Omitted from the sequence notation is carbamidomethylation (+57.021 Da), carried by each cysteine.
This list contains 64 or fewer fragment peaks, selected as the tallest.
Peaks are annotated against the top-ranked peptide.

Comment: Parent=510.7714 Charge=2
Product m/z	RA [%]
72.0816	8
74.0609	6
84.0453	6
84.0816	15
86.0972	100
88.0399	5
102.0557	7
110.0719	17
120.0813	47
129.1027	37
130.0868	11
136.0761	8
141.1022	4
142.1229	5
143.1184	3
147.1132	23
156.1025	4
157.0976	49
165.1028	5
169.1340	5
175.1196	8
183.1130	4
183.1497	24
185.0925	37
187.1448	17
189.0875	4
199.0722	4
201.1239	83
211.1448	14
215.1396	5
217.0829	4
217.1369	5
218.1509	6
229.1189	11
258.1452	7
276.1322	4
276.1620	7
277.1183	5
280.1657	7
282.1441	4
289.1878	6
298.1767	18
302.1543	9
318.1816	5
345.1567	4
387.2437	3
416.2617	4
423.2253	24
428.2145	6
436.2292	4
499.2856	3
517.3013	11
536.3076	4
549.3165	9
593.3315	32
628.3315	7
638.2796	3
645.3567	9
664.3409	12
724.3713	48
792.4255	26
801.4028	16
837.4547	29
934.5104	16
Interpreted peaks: 147.1132 is y1 | 218.1509 is y2 | 289.1878 is y3 | 517.3013 is y5 | 645.3567 is y6 | 792.4255 is y7 | 229.1189 is b2 | 129.1027 is y1-H2O | 130.0868 is y1-NH3 | 499.2856 is y5-H2O | 628.3315 is y6-NH3 | 88.0399 is a1 | 201.1239 is a2 | 428.2145 is QS(+27.99)IA internal | 84.0453 is Q-NH3 immonium | 84.0816 is K-NH3 immonium | 86.0972 is L/I immonium | 120.0813 is F immonium
Call: DIFQS(+27.99)IAAK
Chance of being right: 90%
PTMs: formylation on S5 | Elemental formula: C46H73N11O15 | Calculated mass: 1019.5288 Da | Error: -0.5 ppm | Matched intensity: 44% | Bonds covered: 6 of 8 | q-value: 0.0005 | Protein: 6-phosphogluconate dehydrogenase, decarboxylating (SMACR_02832, A0A8S9A005) | Species: Sordaria macrospora | Neutral mass: 1019.528 Da

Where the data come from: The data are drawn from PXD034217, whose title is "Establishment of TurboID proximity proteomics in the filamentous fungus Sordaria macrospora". Biological source: Sordaria macrospora. Conditions of this sample: material: mycelium; medium: Sordaria Westergaard's medium with 50 nM biotin and 40 mg/L arginine; time: 4 days growth; treatment: biotin boost 10 µM, 30 min; extract: biotin affinity purification (Strep-Tactin). The proteins underwent trypsin digestion. The instrument used was Q Exactive HF. Fragments with a clear isotope pattern were recalculated as singly charged ions.